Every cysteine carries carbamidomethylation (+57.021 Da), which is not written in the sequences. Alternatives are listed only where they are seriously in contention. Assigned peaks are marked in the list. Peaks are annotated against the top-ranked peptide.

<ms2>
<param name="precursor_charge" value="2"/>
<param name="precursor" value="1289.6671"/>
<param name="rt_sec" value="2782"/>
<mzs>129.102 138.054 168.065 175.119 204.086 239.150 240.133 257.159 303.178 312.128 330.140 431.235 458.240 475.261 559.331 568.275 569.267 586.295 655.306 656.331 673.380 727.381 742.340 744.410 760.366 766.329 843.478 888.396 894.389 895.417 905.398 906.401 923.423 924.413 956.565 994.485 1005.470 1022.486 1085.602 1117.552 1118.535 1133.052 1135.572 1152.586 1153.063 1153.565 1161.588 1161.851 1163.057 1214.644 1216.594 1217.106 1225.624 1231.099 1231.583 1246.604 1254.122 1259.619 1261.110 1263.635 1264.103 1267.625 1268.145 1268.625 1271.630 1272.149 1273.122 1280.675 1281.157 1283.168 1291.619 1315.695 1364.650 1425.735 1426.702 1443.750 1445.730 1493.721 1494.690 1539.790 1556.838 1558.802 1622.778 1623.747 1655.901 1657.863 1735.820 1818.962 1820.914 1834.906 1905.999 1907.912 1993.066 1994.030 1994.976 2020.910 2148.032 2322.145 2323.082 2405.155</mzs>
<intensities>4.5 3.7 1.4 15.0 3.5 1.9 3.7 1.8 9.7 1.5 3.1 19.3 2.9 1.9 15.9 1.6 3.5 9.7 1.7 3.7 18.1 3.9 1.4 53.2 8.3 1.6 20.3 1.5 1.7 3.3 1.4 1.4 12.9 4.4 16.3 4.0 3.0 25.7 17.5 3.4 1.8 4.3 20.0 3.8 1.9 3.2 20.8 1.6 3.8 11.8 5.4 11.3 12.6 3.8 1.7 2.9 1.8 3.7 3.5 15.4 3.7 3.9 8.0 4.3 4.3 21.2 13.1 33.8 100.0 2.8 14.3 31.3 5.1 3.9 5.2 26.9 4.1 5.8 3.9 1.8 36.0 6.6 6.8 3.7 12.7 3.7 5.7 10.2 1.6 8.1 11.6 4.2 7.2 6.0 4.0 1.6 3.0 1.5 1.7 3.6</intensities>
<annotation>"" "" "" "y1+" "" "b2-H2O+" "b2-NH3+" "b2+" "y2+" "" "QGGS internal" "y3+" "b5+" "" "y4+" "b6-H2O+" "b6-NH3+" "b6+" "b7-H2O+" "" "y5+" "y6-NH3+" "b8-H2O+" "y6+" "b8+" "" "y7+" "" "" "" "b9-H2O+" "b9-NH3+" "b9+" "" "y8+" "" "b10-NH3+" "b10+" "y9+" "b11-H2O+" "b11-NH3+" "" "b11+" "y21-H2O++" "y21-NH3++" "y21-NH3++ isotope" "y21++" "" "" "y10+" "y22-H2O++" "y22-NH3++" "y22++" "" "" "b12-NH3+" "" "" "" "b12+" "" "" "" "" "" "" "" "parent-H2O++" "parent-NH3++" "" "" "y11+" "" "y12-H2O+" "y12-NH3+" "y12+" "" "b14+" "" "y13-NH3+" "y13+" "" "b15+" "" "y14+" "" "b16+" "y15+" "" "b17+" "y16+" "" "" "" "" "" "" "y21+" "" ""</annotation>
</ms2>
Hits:
1. KQGGSQSSYVLQTEELVANKQQR, 0.99
Modified residues: none; Molecular formula: C108H180N34O39; Error: +1.9 ppm; Bond coverage: 20 of 22; Protein: Semenogelin-1 (SEMG1, P04279); Residues: 186-208; Taxon: Homo sapiens; Neutral mass: 2577.320 Da

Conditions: The sample is from Homo sapiens. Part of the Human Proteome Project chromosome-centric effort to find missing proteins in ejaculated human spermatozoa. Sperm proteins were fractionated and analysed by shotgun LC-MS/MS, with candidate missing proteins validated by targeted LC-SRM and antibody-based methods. Experimental condition: material: ejaculated spermatozoa. Protease for the digest: trypsin. MS/MS fragmentation: HCD.